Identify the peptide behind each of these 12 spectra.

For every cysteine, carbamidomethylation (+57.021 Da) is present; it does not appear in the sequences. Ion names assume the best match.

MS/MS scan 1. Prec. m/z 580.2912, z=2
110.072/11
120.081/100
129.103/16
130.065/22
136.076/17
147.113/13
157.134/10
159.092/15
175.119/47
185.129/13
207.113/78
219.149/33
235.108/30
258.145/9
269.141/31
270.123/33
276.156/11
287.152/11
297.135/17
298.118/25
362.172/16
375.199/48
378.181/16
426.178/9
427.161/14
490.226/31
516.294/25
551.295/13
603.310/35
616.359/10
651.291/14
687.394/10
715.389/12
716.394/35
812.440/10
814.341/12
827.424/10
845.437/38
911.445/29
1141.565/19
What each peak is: y1 +R = 175.119, y3 +AE = 375.199, y4 +D = 490.226, y5 +L = 603.310, y6 +L = 716.394, y7 +E = 845.437, y7-18 = 827.424, b2-18 = 297.135, b2-17 = 298.118, b3-18 = 426.178, b3-17 = 427.161, a2 = 287.152, imm(W) = 159.092
Best match: QWELLDAER - near certain
Intensity explained: 35% | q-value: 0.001

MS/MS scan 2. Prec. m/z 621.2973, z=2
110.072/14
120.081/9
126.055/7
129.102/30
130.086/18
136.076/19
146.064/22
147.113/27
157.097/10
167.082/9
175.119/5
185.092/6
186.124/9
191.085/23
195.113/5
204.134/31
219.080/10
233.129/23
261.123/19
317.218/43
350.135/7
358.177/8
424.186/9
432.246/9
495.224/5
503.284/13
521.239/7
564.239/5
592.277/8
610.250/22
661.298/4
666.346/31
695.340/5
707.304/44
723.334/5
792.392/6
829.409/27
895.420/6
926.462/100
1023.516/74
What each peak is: y1 +K = 147.113, y2 +G = 204.134, y3 +L = 317.218, y4 +D = 432.246, y5 +A = 503.284, y6 +Y = 666.346, y7 +Y = 829.409, y8 +P = 926.462, y9 +P = 1023.516, b2 +MS = 219.080, y1-18 = 129.102, y1-17 = 130.086, y2-18 = 186.124, a2 = 191.085, internal SP-28 = 157.097, internal SP-18 = 167.082, internal SP = 185.092, internal PP = 195.113, internal PY-28 = 233.129, internal PY = 261.123, internal YAD = 350.135, internal PPY = 358.177, internal PYY = 424.186, internal PYYA = 495.224, internal PPYY = 521.239, internal PPYYA = 592.277, internal PYYAD = 610.250, internal PPYYAD = 707.304, internal PYYADL = 723.334, imm(Y) = 136.076
Best match: MSPPYYADLGK - near certain
Intensity explained: 89% | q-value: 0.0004

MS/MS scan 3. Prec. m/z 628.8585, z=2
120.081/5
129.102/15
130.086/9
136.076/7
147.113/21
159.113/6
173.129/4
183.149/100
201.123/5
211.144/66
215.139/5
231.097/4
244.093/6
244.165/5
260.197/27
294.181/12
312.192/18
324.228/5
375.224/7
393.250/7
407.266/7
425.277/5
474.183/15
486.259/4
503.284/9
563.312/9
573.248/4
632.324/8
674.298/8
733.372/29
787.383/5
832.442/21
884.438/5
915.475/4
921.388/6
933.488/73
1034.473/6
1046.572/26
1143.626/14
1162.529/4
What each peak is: y1 +K = 147.113, y2 +I = 260.197, y3 +D = 375.224, y4 +Q = 503.284, y5 +E = 632.324, y6 +T = 733.372, y7 +V = 832.442, y8 +T = 933.488, y9 +I = 1046.572, y10 +P = 1143.626, b2 +LP = 211.144, b3 +I = 324.228, b4 +T = 425.277, y1-18 = 129.102, y1-17 = 130.086, y4-17 = 486.259, y8-18 = 915.475, y10-18^2+ = 563.312, b4-18 = 407.266, a2 = 183.149, internal TV-28 = 173.129, internal TV = 201.123, internal IT = 215.139, internal TE = 231.097, internal QD = 244.093, internal PIT-18 = 294.181, internal PIT = 312.192, internal TEQD = 474.183
Best match: LPITVTEQDIK - near certain
Intensity explained: 89% | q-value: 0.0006

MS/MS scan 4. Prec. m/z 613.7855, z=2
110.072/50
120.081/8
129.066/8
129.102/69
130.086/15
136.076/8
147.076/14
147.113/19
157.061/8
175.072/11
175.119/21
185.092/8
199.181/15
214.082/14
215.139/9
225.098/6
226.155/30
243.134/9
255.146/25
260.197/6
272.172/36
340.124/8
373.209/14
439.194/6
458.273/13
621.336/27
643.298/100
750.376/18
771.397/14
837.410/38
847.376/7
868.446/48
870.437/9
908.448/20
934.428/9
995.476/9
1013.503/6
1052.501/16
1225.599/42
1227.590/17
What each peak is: y1 +R = 175.119, y2 +P = 272.172, y4 +SV = 458.273, y5 +Y = 621.336, y6 +E = 750.376, y7 +S = 837.410, y8 +A = 908.448, y9 +S = 995.476, y10 +G = 1052.501, b2 +SS = 175.072, y2-17 = 255.146, b2-18 = 157.061, b3-18 = 214.082, a2 = 147.076, imm(Y) = 136.076
Best match: SSGSASEYSVPR - near certain
Intensity explained: 34% | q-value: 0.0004

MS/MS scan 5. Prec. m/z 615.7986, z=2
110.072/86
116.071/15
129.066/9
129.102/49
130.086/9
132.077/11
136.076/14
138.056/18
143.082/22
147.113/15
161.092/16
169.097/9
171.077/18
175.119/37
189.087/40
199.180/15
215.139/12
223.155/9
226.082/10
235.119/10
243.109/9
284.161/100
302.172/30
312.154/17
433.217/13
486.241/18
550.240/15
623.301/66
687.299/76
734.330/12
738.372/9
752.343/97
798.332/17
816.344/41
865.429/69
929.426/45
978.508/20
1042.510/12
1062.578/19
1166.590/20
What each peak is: y1 +R = 175.119, y4 +NM(+15.99)N = 550.240, y5 +H = 687.299, y6 +E = 816.344, y7 +I = 929.426, y8 +I = 1042.510, b2 +ST = 189.087, b3 +I = 302.172, y4-64 = 486.241, y5-64 = 623.301, y6-64 = 752.343, y6-18 = 798.332, y7-64 = 865.429, y8-64 = 978.508, b2-18 = 171.077, b3-18 = 284.161, a2 = 161.092, internal TI = 215.139, imm(H) = 110.072
Best match: STIIEHNM(+15.99)NR - near certain
Intensity explained: 72% | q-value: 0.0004

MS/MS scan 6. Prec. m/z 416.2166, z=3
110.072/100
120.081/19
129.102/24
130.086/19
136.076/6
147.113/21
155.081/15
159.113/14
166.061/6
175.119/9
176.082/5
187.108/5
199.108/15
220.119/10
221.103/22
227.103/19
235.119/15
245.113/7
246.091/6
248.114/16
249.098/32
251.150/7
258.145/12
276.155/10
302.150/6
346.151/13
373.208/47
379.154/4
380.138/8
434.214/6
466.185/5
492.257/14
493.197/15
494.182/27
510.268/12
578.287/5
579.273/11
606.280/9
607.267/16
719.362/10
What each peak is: y1 +K = 147.113, y2 +E = 276.155, y3 +P = 373.208, y3^2+ = 187.108, y4 +H = 510.268, y1-18 = 129.102, y1-17 = 130.086, y2-18 = 258.145, y4-18 = 492.257, b2-18 = 248.114, b2-17 = 249.098, b3-18 = 379.154, b3-17 = 380.138, b4-18 = 493.197, b4-17 = 494.182, b5-18 = 606.280, b5-17 = 607.267, b6-18 = 719.362, internal PE-28 = 199.108, internal PE = 227.103, internal HP = 235.119, internal MN = 246.091, internal LH = 251.150, imm(H) = 110.072
Best match: QHMNILHPEK - very likely
Intensity explained: 74% | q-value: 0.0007 | Protein's organism: Spodoptera frugiperda

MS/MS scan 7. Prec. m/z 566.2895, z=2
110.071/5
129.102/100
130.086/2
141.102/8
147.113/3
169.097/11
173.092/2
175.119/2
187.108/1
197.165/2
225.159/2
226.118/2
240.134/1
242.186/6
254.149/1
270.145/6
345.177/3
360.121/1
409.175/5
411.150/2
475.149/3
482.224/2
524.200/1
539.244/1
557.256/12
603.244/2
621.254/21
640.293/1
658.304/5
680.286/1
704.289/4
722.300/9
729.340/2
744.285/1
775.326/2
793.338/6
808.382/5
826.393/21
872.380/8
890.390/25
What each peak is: y1 +K = 147.113, y3 +M(+15.99)D = 409.175, y4 +D = 524.200, y5 +P = 621.254, y6 +T = 722.300, y7 +A = 793.338, y8 +P = 890.390, b2 +LK = 242.186, y1-18 = 129.102, y1-17 = 130.086, y3-64 = 345.177, y5-64 = 557.256, y5-18 = 603.244, y6-64 = 658.304, y6-18 = 704.289, y7-64 = 729.340, y7-18 = 775.326, y8-64 = 826.393, y8-18 = 872.380, b2-17 = 225.159, internal PAT = 270.145, internal PDM(+15.99) = 360.121, internal PDM(+15.99)D = 475.149, internal PATPD = 482.224
Best match: LKPATPDM(+15.99)DK - near certain
Intensity explained: 84% | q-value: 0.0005 | Protein's organism: Spodoptera frugiperda

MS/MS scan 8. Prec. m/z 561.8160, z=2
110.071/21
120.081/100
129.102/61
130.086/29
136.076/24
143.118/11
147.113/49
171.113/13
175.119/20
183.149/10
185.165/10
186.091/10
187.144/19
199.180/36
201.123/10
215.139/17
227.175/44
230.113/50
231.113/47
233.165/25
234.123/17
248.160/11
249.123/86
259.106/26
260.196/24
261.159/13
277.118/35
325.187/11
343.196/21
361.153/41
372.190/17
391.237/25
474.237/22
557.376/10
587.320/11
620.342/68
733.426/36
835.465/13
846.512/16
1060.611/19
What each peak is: y1 +K = 147.113, y2 +I = 260.196, y3 +M = 391.237, y5 +TQ = 620.342, y6 +I = 733.426, y7 +L = 846.512, b2 +EF = 277.118, y1-18 = 129.102, y1-17 = 130.086, b2-18 = 259.106, b3-18 = 372.190, a2 = 249.123, internal IT-28 = 187.144, internal LI-28 = 199.180, internal IT = 215.139, internal LI = 227.175, internal TQ = 230.113, internal FL-28 = 233.165, internal FL = 261.159, internal ITQ-18 = 325.187, internal ITQ = 343.196, internal TQM = 361.153, internal ITQM = 474.237, imm(F) = 120.081
Best match: EFLITQMIK - near certain
Intensity explained: 77% | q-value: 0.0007

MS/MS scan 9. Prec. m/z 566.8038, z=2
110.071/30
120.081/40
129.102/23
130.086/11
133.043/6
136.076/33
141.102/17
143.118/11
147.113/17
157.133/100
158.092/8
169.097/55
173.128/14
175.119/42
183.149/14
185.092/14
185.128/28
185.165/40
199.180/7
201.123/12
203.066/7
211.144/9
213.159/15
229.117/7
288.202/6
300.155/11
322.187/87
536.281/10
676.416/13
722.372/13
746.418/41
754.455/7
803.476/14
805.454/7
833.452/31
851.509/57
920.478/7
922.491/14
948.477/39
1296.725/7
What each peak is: y1 +R = 175.119, y2 +F = 322.187, y4 +VD = 536.281, y6 +PI = 746.418, y7 +S = 833.452, y8 +D = 948.477, b2 +AI = 185.128, b3 +D = 300.155, y1-17 = 158.092, a2 = 157.133, internal PI-28 = 183.149, internal SP = 185.092, internal IV-28 = 185.165, internal ID-28 = 201.123, internal DS = 203.066, internal PI = 211.144, internal IV = 213.159, internal ID = 229.117, imm(F) = 120.081
Best match: AIDSPIVDFR - near certain
Intensity explained: 60% | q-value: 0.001

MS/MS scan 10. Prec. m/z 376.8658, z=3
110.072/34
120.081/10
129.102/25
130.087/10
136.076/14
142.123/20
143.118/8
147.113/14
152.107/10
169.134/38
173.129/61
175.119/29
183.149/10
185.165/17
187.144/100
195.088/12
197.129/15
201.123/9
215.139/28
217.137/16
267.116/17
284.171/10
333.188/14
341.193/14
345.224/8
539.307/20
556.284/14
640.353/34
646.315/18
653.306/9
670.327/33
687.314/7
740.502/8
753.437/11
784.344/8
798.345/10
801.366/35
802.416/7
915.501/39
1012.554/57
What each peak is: y1 +K = 147.113, y2 +H = 284.171, y3 +G = 341.193, y5 +SQ = 556.284, y6 +N = 670.327, y7 +M = 801.366, b2 +LT = 215.139, y1-18 = 129.102, y1-17 = 130.087, y6-17 = 653.306, y7-17 = 784.344, b2-18 = 197.129, a2 = 187.144, imm(H) = 110.072
Best match: LTLMNSQGHK - near certain
Intensity explained: 41% | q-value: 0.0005

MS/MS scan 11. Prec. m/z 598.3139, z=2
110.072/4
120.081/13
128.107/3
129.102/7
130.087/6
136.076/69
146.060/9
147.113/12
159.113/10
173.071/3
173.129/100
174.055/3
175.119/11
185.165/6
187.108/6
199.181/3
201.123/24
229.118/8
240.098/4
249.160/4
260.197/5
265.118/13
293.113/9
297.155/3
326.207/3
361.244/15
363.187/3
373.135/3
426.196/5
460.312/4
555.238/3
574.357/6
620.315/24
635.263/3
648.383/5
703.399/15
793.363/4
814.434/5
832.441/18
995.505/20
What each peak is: y1 +K = 147.113, y2 +L = 260.197, y3 +T = 361.244, y4 +V = 460.312, y5 +N = 574.357, y6 +E = 703.399, y7 +E = 832.441, y8 +Y = 995.505, b2 +SL = 201.123, y1-18 = 129.102, y1-17 = 130.087, y7-18 = 814.434, a2 = 173.129, internal YE-28 = 265.118, internal YE = 293.113, internal EEN = 373.135, imm(Y) = 136.076
Best match: SLYEENVTLK - near certain
Intensity explained: 70% | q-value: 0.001

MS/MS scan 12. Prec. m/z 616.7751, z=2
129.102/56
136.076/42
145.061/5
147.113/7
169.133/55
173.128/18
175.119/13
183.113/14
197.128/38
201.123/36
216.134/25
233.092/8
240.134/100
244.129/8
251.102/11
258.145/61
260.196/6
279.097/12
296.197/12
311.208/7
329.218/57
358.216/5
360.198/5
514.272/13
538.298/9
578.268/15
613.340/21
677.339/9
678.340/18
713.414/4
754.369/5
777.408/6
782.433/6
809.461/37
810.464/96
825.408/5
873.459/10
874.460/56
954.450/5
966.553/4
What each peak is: y1 +R = 175.119, y4 +LYS = 538.298, y6 +TD = 754.369, y7 +A = 825.408, y8 +E = 954.450, b2 +YD = 279.097, a2 = 251.102, imm(Y) = 136.076
Best match: YDEATDLYSR - very likely
Intensity explained: 11% | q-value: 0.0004 | Protein's organism: Spodoptera frugiperda

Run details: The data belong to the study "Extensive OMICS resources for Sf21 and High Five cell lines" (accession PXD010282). The study covers Spodoptera frugiperda and Trichoplusia ni. Digestion of the proteins employed trypsin. Where isotope peaks gave a fragment's charge, it was converted to its singly charged m/z.